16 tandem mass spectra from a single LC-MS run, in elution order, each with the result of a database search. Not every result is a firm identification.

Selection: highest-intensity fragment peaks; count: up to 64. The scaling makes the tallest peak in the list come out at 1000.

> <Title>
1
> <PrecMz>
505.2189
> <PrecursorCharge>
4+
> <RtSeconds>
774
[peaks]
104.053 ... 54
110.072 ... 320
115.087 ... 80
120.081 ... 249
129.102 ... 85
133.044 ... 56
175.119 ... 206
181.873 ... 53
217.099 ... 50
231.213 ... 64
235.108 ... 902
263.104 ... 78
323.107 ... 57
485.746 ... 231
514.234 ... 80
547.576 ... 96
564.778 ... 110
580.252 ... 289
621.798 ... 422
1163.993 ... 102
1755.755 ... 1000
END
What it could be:
* DFDTC(cam)HNSAAGSHETGRR | very likely
Matched peaks:
  110.072 imm(H)
  120.081 imm(F)
  133.044 imm(C(cam))
  175.119 y1
  235.108 a2
  263.104 b2
  485.746 y9++
  547.576 y15+++
  564.778 y11++
  621.798 y12++
  1755.755 y16

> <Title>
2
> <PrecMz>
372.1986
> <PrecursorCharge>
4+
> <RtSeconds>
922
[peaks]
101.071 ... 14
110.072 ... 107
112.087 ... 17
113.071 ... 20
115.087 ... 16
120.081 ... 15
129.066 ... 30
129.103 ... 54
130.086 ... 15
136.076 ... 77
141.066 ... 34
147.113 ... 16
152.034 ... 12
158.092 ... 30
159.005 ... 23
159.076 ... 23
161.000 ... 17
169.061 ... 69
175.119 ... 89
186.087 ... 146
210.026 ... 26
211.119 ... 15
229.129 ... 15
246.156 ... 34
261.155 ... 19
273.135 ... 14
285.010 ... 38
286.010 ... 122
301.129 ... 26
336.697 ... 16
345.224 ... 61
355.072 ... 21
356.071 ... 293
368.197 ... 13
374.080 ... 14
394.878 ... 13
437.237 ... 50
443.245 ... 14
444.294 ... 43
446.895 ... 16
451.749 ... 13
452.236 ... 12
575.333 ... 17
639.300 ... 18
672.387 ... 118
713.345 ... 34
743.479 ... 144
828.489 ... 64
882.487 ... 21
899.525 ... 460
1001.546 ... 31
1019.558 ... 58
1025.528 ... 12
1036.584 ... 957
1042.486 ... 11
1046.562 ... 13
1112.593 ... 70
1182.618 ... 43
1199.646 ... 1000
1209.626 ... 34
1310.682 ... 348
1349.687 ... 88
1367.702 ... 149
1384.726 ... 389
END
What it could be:
* TGQYHARPMVVAR | near certain
Matched peaks:
  101.071 imm(Q)
  110.072 imm(H)
  112.087 imm(R-NH3)
  136.076 imm(Y)
  141.066 b2-H2O
  158.092 y1-NH3
  159.076 b2
  175.119 y1
  186.087 internal GQ
  229.129 y2-NH3
  246.156 y2
  273.135 internal YH-CO
  301.129 internal YH
  336.697 y6++
  345.224 y3
  443.245 y11+++
  444.294 y4
  575.333 y5
  672.387 y6
  828.489 y7
  899.525 y8
  1019.558 y9-NH3
  1036.584 y9
  1042.486 b9
  1182.618 y10-NH3
  1199.646 y10
  1310.682 y11-NH3
  1367.702 y12-NH3
  1384.726 y12

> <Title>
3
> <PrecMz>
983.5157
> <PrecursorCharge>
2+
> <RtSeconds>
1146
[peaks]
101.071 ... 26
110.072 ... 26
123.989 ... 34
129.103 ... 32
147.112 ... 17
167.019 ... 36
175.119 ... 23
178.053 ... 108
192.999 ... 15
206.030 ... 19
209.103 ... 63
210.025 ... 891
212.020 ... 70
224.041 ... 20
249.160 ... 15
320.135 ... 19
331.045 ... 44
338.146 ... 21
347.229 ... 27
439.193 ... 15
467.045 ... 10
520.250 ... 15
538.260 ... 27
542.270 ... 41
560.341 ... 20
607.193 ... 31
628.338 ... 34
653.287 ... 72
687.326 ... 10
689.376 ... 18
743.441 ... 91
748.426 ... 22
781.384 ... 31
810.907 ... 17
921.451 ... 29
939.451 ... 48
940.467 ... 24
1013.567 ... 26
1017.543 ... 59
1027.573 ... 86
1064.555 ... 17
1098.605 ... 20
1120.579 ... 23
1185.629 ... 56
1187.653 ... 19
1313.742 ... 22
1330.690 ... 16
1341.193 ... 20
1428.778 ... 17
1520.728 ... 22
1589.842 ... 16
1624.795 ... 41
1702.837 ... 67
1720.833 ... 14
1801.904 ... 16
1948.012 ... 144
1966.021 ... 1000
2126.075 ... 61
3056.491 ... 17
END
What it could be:
* HAETVDKSAPQIENVTVK | near certain
Matched peaks:
  101.071 imm(Q)
  110.072 imm(H)
  129.103 y1-H2O
  147.112 y1
  209.103 b2
  320.135 b3-H2O
  338.146 b3
  347.229 y3
  439.193 b4
  520.250 b5-H2O
  538.260 b5
  560.341 y5
  653.287 b6
  689.376 y6
  781.384 b7
  921.451 b9-H2O
  939.451 b9
  1027.573 y9
  1098.605 y10
  1185.629 y11
  1313.742 y12
  1428.778 y13
  1520.728 b14
  1702.837 b16-H2O
  1720.833 b16
  1801.904 b17-H2O
  1966.021 p

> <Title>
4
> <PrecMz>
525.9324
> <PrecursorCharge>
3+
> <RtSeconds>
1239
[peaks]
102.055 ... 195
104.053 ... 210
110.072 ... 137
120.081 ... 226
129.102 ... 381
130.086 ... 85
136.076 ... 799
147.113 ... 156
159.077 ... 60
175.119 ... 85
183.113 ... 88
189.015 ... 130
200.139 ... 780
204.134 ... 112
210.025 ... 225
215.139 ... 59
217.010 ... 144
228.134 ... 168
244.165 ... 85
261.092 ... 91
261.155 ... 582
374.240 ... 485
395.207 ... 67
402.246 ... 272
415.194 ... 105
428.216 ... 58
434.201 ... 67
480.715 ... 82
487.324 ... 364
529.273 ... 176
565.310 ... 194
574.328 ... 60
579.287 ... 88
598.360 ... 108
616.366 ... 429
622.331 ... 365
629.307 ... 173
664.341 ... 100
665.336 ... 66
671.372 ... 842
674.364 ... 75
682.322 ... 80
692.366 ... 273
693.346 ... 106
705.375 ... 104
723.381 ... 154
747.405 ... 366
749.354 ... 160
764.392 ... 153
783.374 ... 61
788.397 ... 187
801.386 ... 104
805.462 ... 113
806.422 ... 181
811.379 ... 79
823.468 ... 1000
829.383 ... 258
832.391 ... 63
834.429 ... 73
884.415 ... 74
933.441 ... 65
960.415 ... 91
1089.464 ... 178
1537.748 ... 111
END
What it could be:
* FKHTDAEMEIIGGK | near certain
Matched peaks:
  102.055 imm(E)
  104.053 imm(M)
  110.072 imm(H)
  120.081 imm(F)
  129.102 y1-H2O
  130.086 y1-NH3
  147.113 y1
  204.134 y2
  228.134 internal IGG
  244.165 y5++
  261.155 y3
  374.240 y4
  415.194 b7++
  480.715 b8++
  487.324 y5
  598.360 y6-H2O
  616.366 y6
  629.307 b5
  747.405 y7
  788.397 p++
  801.386 a7
  811.379 b7-H2O
  829.383 b7
  960.415 b8
  1089.464 b9

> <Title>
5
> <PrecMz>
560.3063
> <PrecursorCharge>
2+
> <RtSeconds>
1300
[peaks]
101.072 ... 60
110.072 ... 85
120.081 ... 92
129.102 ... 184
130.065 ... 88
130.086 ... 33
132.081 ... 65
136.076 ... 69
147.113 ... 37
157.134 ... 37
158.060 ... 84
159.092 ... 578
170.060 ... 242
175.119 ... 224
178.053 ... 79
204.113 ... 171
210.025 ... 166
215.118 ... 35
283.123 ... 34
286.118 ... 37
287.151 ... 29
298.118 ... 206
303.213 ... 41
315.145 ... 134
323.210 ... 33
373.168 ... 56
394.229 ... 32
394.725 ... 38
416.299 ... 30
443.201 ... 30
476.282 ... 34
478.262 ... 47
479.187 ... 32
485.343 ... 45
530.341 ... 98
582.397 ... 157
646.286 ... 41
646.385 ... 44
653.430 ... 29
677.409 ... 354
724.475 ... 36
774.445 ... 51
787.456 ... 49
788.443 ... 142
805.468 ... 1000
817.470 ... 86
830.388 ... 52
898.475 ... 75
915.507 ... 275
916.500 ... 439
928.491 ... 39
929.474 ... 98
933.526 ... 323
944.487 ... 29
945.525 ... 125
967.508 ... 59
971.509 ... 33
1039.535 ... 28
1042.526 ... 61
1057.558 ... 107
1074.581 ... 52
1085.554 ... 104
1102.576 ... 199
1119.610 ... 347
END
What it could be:
* WQQFNLKR | near certain
Matched peaks:
  101.072 imm(Q)
  120.081 imm(F)
  159.092 imm(W)
  175.119 y1
  287.151 a2
  298.118 b2-NH3
  303.213 y2
  315.145 b2
  394.725 y6-NH3++
  416.299 y3
  443.201 b3
  530.341 y4
  677.409 y5
  788.443 y6-NH3
  805.468 y6
  916.500 y7-NH3
  933.526 y7
  1119.610 p

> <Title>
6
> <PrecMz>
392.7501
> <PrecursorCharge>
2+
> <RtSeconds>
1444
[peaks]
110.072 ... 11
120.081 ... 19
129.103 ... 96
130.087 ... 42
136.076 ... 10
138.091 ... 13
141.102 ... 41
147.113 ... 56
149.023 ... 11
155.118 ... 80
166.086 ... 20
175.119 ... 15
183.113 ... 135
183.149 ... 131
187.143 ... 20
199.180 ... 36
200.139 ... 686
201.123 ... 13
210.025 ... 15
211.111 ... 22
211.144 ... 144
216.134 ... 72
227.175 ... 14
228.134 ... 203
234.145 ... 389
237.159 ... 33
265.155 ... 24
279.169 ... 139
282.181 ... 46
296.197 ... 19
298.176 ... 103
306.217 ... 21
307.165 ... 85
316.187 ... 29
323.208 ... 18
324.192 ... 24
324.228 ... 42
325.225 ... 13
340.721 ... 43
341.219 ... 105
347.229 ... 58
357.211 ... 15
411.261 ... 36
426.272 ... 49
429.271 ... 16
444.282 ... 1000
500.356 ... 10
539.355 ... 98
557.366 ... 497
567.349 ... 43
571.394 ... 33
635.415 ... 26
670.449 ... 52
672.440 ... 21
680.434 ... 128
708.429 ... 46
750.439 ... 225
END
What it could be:
* NLLLSPK | very likely
Matched peaks:
  129.103 y1-H2O
  130.087 y1-NH3
  147.113 y1
  183.113 internal LS-H2O
  199.180 internal LL-CO
  200.139 a2
  201.123 internal LS
  211.111 b2-NH3
  227.175 internal LL
  228.134 b2
  298.176 internal LSP
  323.208 b3-H2O
  324.192 b3-NH3
  341.219 b3
  411.261 internal LLSP
  426.272 y4-H2O
  444.282 y4
  539.355 y5-H2O
  557.366 y5
  670.449 y6

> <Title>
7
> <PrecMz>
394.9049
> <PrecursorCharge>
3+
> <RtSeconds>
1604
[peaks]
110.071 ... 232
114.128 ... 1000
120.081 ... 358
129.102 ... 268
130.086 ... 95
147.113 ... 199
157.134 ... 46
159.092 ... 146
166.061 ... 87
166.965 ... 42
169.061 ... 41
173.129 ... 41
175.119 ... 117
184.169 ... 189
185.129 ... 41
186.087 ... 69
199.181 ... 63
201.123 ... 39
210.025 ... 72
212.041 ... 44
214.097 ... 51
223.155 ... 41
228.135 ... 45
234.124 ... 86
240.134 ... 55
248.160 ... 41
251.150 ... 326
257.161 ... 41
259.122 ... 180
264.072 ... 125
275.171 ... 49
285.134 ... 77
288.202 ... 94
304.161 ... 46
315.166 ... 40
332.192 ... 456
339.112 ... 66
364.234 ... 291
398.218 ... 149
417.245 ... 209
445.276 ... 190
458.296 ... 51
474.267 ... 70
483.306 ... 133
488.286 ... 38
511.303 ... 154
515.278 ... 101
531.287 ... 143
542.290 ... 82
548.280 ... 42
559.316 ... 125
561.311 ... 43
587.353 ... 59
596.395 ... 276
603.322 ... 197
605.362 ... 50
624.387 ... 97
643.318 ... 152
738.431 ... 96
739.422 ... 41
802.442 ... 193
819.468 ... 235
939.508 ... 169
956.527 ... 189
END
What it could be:
* ILHFINIGQK | near certain
Matched peaks:
  110.071 imm(H)
  120.081 imm(F)
  129.102 y1-H2O
  130.086 y1-NH3
  147.113 y1
  199.181 a2
  257.161 y2-H2O
  275.171 y2
  315.166 y3-NH3
  332.192 y3
  364.234 b3
  398.218 internal LHF
  445.276 y4
  483.306 a4
  488.286 internal FINI
  511.303 b4
  542.290 y5-NH3
  559.316 y5
  596.395 a5
  624.387 b5
  738.431 b6
  802.442 y7-NH3
  819.468 y7
  939.508 y8-NH3
  956.527 y8

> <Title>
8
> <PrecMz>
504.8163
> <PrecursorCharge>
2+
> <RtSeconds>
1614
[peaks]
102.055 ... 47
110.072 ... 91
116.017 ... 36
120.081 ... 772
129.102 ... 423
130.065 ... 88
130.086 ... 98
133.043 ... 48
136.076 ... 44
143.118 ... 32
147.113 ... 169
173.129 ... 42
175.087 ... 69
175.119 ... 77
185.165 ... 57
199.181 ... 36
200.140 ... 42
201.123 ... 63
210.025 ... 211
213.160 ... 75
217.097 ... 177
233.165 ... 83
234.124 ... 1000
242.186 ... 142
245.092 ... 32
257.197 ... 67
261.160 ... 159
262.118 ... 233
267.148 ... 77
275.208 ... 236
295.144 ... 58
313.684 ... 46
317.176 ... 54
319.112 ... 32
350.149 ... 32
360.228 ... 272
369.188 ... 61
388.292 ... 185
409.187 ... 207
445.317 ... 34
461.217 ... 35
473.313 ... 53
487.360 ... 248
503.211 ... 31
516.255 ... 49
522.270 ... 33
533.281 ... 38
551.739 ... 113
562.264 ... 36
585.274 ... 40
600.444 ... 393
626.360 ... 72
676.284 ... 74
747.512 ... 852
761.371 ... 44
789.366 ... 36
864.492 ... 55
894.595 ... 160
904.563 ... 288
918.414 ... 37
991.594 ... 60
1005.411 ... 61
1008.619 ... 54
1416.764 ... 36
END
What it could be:
* NFFIVIKK | near certain
Matched peaks:
  120.081 imm(F)
  129.102 y1-H2O
  130.086 y1-NH3
  147.113 y1
  185.165 internal IV-CO
  213.160 internal IV
  233.165 internal FI-CO
  234.124 a2
  242.186 internal IK
  245.092 b2-NH3
  257.197 y2-H2O
  261.160 internal FI
  262.118 b2
  267.148 internal FF-CO
  275.208 y2
  295.144 internal FF
  360.228 internal FIV
  388.292 y3
  409.187 b3
  473.313 internal FIVI
  487.360 y4
  522.270 b4
  600.444 y5
  747.512 y6
  1008.619 p

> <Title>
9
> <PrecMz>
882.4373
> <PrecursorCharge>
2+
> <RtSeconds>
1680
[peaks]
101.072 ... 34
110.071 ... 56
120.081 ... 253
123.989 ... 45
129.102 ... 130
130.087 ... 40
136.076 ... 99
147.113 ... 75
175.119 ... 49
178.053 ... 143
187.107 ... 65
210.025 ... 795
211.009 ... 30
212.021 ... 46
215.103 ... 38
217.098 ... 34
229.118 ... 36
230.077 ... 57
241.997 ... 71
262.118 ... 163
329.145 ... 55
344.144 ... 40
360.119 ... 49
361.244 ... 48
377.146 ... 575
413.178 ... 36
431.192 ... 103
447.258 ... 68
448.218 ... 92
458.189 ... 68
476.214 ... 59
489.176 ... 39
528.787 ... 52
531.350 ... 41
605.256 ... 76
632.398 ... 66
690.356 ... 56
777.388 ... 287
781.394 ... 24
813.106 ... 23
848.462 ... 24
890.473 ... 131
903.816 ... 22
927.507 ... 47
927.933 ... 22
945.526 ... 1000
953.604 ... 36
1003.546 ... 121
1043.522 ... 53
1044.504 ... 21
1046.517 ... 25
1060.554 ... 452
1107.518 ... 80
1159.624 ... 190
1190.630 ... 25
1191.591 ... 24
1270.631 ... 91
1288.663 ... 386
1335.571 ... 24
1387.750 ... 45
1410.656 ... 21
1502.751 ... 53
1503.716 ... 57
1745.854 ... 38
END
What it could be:
* FNDVEVDPSETGLTLK | near certain
Matched peaks:
  120.081 imm(F)
  129.102 y1-H2O
  130.087 y1-NH3
  147.113 y1
  187.107 internal DV-CO
  215.103 internal DV
  229.118 internal VE
  230.077 internal ND
  262.118 b2
  329.145 internal NDV
  344.144 internal DVE
  360.119 b3-NH3
  361.244 y3
  377.146 b3
  448.218 a4
  458.189 internal NDVE
  476.214 b4
  531.350 y5
  605.256 b5
  632.398 y6
  927.507 y9-H2O
  945.526 y9
  1043.522 y10-NH3
  1060.554 y10
  1159.624 y11
  1288.663 y12
  1502.751 y14

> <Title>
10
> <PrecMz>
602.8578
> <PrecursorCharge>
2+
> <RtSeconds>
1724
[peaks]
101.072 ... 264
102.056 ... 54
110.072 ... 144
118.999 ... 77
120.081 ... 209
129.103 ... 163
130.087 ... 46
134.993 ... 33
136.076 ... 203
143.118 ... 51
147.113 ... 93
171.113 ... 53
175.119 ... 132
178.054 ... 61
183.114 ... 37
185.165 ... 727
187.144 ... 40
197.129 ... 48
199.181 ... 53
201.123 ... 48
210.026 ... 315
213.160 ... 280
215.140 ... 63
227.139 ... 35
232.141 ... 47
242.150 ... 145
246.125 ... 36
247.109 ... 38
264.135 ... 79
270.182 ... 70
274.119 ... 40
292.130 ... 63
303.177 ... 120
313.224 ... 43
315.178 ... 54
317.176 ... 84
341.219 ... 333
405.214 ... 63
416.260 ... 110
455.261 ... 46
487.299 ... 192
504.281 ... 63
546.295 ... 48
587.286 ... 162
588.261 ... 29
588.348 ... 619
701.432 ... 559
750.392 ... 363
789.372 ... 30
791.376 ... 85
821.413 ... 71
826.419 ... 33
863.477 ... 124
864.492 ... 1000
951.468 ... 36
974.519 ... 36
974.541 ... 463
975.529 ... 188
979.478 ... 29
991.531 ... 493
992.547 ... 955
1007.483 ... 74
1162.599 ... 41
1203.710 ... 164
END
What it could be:
* VIQYLTAIAGR | near certain
Matched peaks:
  101.072 imm(Q)
  136.076 imm(Y)
  175.119 y1
  185.165 a2
  187.144 internal LT-CO
  197.129 internal LT-H2O
  213.160 b2
  215.140 internal LT
  232.141 y2
  242.150 internal IQ
  264.135 internal QY-CO
  292.130 internal QY
  303.177 y3
  313.224 a3
  341.219 b3
  405.214 internal IQY
  416.260 y4
  487.299 y5
  504.281 b4
  588.348 y6
  701.432 y7
  864.492 y8
  974.541 y9-H2O
  975.529 y9-NH3
  992.547 y9

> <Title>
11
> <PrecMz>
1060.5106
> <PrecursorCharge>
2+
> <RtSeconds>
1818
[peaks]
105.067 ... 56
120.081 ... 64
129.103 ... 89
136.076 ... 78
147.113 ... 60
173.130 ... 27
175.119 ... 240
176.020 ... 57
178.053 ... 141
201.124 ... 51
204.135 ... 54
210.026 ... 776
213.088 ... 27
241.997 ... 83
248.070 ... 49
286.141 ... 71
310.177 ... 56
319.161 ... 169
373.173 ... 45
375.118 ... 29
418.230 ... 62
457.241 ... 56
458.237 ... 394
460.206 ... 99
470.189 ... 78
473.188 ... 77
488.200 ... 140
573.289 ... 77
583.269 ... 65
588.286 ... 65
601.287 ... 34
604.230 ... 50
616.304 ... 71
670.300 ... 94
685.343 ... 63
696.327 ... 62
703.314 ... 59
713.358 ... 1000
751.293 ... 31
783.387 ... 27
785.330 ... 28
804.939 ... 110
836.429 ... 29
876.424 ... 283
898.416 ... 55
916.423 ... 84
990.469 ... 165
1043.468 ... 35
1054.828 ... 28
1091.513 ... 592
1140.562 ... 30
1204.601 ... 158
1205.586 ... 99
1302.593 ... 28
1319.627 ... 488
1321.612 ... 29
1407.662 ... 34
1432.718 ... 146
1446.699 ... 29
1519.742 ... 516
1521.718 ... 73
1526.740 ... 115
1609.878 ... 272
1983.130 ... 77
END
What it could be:
* ISDDGLSLDITNYPGTPADR | near certain
Matched peaks:
  136.076 imm(Y)
  173.130 a2
  175.119 y1
  201.124 b2
  286.141 internal DGL
  373.173 internal DGLS
  375.118 internal SDDG
  458.237 y4
  460.206 a5
  470.189 b5-H2O
  488.200 b5
  573.289 a6
  583.269 b6-H2O
  601.287 b6
  616.304 y6
  670.300 b7-H2O
  696.327 y7-NH3
  713.358 y7
  783.387 b8-H2O
  836.429 y16-H2O++
  876.424 y8
  898.416 b9-H2O
  916.423 b9
  990.469 y9
  1091.513 y10
  1204.601 y11
  1302.593 y12-NH3
  1319.627 y12
  1407.662 b13
  1432.718 y13
  1519.742 y14

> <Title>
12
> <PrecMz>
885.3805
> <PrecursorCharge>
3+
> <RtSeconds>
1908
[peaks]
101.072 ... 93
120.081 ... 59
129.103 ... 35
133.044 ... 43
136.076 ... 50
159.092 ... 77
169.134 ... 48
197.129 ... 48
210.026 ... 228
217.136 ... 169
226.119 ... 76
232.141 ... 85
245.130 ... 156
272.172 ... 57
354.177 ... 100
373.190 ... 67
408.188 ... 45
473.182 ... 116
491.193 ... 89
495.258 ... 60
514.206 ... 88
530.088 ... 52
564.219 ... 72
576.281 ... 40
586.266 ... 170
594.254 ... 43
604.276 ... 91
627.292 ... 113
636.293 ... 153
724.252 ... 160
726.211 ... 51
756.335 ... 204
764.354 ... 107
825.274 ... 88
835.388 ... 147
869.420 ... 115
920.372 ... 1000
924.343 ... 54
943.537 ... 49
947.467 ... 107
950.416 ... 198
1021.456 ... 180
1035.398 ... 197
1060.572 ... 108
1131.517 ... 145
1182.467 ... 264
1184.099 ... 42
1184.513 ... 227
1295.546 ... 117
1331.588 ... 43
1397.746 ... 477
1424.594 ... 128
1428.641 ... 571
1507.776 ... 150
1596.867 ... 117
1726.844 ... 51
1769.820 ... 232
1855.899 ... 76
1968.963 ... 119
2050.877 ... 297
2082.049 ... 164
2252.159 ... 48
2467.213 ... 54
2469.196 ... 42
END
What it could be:
* GTC(cam)TAIPQQC(cam)IEIFDPVC(cam)GC(cam)DGR | very likely
Matched peaks:
  101.072 imm(Q)
  120.081 imm(F)
  133.044 imm(C(cam))
  232.141 y2
  354.177 internal PQQ
  473.182 b5-H2O
  491.193 b5
  514.206 internal PQQC(cam)
  564.219 y5
  576.281 a6
  586.266 b6-H2O
  604.276 b6
  627.292 internal PQQC(cam)I
  724.252 y6
  756.335 internal PQQC(cam)IE
  920.372 y8
  1035.398 y9
  1182.467 y10
  1295.546 y11
  1424.594 y12
  2050.877 y17

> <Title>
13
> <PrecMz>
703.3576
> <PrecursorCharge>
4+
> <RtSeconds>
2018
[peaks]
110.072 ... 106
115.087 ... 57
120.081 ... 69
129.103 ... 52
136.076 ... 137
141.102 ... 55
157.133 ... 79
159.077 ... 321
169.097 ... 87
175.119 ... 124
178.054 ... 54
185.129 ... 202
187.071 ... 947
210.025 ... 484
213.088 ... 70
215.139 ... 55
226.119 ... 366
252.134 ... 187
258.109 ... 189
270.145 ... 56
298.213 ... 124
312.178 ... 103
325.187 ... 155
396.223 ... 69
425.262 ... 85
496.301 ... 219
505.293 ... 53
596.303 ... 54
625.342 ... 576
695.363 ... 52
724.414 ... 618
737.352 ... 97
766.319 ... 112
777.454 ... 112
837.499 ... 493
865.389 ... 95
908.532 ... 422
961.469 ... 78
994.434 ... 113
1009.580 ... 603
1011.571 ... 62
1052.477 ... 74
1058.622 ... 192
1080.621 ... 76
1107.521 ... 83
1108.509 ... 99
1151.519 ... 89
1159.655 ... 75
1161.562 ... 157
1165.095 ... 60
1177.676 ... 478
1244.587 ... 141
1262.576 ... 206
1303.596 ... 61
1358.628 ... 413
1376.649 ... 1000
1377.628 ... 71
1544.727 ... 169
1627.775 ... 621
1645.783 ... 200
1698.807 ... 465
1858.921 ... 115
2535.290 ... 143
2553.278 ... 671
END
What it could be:
* DAAPQVAAEVHEAETNPATALVEAIHR | near certain
Matched peaks:
  110.072 imm(H)
  141.102 internal AP-CO
  157.133 internal AL-CO
  159.077 a2
  169.097 internal AP
  175.119 y1
  185.129 internal AL
  187.071 b2
  226.119 internal PQ
  252.134 internal PAT-H2O
  258.109 b3
  270.145 internal PAT
  312.178 y2
  325.187 internal PQV
  396.223 internal APQV
  425.262 y3
  496.301 y4
  505.293 y9++
  596.303 internal PQVAAE
  625.342 y5
  724.414 y6
  837.499 y7
  908.532 y8
  1009.580 y9
  1080.621 y10
  1159.655 y11-H2O
  1177.676 y11
  2535.290 y24-H2O

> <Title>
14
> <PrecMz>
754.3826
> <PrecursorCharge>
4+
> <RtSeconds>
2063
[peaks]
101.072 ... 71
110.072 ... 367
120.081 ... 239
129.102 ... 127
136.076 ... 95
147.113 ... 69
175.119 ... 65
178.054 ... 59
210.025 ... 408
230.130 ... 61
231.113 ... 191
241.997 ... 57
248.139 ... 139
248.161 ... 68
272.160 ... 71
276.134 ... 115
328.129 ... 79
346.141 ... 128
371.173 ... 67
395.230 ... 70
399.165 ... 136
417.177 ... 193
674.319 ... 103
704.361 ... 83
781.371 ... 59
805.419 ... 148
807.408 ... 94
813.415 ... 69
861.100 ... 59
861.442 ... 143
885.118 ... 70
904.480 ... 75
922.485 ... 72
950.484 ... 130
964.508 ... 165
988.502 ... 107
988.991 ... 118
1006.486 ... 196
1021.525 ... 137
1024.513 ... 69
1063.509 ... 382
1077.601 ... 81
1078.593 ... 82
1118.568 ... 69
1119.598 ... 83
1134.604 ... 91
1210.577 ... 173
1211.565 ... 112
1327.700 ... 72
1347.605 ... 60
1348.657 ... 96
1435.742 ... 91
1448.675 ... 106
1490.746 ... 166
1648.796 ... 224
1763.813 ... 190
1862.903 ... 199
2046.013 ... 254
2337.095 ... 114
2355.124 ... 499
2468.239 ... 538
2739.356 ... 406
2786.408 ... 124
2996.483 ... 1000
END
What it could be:
* QFSALLGNHALVDSITHFGPQEQEFTK | near certain
Matched peaks:
  101.072 a1
  110.072 imm(H)
  120.081 imm(F)
  129.102 y1-H2O
  147.113 y1
  248.139 a2
  248.161 y2
  272.160 internal SAL
  276.134 b2
  346.141 b3-NH3
  395.230 y3
  417.177 b4-NH3
  674.319 y11++
  781.371 y6
  813.415 b8-H2O
  861.100 y23+++
  861.442 y23+++ isotope
  950.484 b9-H2O
  988.502 y17++
  1006.486 y8
  1021.525 b10-H2O
  1063.509 y9
  1134.604 b11-H2O
  1210.577 y10
  1435.742 b14-H2O
  1448.675 y12
  1648.796 y14
  1763.813 y15
  1862.903 y16
  2337.095 y21-H2O
  2355.124 y21
  2468.239 y22
  2739.356 y25

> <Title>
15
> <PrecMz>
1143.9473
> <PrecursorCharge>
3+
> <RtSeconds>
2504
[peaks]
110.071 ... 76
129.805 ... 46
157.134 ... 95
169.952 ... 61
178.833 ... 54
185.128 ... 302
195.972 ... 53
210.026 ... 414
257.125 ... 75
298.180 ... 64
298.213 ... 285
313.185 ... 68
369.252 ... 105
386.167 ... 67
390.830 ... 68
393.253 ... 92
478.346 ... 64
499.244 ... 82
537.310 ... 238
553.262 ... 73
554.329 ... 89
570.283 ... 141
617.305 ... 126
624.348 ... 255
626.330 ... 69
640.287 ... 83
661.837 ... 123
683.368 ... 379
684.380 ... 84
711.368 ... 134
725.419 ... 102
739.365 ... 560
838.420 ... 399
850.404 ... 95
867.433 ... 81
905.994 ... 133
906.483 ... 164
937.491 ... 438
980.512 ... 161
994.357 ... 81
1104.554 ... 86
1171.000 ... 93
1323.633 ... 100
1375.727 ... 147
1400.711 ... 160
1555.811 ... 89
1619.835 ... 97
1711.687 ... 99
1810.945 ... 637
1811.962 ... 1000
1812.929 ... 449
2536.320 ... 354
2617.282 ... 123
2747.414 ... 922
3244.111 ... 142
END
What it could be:
* AILAGQEPDPTTGAVVVPISLATTFLQDSPGVHK | very likely
Matched peaks:
  110.071 imm(H)
  157.134 a2
  185.128 b2
  257.125 internal AGQ
  298.213 b3
  369.252 b4
  386.167 internal AGQE
  537.310 y5
  554.329 b6
  624.348 y6
  683.368 b7
  739.365 y7
  850.404 y8-NH3
  867.433 y8
  905.994 y17++
  980.512 y9
  1400.711 y13
  1619.835 b17
  1810.945 y17
  1811.962 b19-H2O
  2747.414 y27

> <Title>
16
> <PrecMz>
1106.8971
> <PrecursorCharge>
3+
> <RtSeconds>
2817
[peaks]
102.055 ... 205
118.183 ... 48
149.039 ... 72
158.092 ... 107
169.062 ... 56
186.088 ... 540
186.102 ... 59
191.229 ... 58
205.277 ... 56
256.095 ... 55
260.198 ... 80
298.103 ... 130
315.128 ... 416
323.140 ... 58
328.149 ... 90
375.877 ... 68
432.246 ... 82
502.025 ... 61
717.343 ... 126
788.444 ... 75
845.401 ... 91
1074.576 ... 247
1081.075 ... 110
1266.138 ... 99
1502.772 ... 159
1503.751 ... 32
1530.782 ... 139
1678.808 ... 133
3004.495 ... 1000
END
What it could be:
* NAEPTEFELQVAQALFDLEVNATDLKGDLK | toss-up
Matched peaks:
  102.055 imm(E)
  158.092 a2
  169.062 b2-NH3
  186.088 b2
  260.198 y2
  298.103 b3-NH3
  315.128 b3
  328.149 internal EPT
  432.246 y4
  717.343 internal PTEFEL
  788.444 y7
  1074.576 y10
  1502.772 y27++
  1530.782 y14
  3004.495 y27

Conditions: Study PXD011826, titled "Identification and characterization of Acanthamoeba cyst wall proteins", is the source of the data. Organism: Acanthamoeba castellanii str. Neff. Recorded for this sample: strain: Neff; material: purified mature cyst walls. Proteolytic enzyme: trypsin.